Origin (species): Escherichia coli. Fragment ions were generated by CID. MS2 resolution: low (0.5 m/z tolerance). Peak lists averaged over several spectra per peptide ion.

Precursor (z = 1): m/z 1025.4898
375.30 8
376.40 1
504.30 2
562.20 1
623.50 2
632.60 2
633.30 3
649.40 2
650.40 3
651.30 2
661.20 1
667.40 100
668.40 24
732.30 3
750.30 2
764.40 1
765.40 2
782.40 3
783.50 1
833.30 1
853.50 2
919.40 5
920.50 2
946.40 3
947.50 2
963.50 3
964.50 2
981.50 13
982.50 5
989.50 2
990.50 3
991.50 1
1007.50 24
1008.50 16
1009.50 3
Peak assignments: 667.40 (y5); 1007.50 (precursor-H2O); 668.40 (y5 isotope); 375.30 (y3); 782.40 (y6); 633.30 (b6-H2O); 732.30 (b7-H2O); 376.40 (y3 isotope); 783.50 (y6 isotope)
Sequence: ATADYEVTR 99%
Mods: none; Elemental formula: C43H68N12O17; Calculated monoisotopic mass: 1024.4825 Da; Share of listed intensity explained: 67%; Bonds covered: 3 of 8; Stretches of unproven order: A1-A3, Y5-E6, V7-R9